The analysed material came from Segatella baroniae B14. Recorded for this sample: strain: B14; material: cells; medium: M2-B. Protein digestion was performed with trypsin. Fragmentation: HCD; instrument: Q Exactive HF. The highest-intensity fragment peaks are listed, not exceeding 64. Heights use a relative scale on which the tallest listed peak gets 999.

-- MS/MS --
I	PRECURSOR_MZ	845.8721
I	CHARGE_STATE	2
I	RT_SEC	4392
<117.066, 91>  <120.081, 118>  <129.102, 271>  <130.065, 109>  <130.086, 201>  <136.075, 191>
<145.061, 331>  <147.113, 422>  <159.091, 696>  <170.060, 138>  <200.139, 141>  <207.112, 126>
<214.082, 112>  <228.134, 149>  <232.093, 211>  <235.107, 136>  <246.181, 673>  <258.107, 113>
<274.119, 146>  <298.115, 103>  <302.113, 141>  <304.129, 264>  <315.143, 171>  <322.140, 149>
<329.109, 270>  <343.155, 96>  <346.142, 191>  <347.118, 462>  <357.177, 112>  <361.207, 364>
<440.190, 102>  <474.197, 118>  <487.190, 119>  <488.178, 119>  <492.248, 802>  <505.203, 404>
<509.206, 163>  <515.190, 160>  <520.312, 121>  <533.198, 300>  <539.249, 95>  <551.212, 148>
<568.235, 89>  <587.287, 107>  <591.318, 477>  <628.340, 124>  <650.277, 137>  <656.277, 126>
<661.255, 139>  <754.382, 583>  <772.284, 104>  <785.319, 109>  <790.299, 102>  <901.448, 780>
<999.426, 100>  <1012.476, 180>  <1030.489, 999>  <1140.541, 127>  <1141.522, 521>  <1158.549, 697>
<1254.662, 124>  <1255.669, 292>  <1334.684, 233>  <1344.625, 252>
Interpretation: SGSDWQEFYVMDVK (prob. 99%)
Modified residues: none; Chemical formula: C76H107N17O25S; Taxon: Segatella baroniae; Measured neutral mass: 1689.730 Da; Order taken from the database: S1-G2
Fragment matches: a2 at 117.066 | imm. F at 120.081 | y1-18 at 129.102 | y1-17 at 130.086 | imm. Y at 136.075 | b2 at 145.061 | y1 at 147.113 | imm. W at 159.091 | b3-18 at 214.082 | b3 at 232.093 | y2 at 246.181 | QE internal at 258.107 | DW-28 internal at 274.119 | DW internal at 302.113 | WQ internal at 315.143 | b4-18 at 329.109 | VMD internal at 346.142 | b4 at 347.118 | y3 at 361.207 | y4 at 492.248 | a5 at 505.203 | YVMD internal at 509.206 | b5-18 at 515.190 | b5 at 533.198 | EFYV internal at 539.249 | QEFY internal at 568.235 | y5 at 591.318 | b6 at 661.255 | y6 at 754.382 | b7-18 at 772.284 | b7 at 790.299 | y7 at 901.448 | y8-18 at 1012.476 | y8 at 1030.489 | y9-18 at 1140.541 | y9-17 at 1141.522 | y9 at 1158.549 | y10 at 1344.625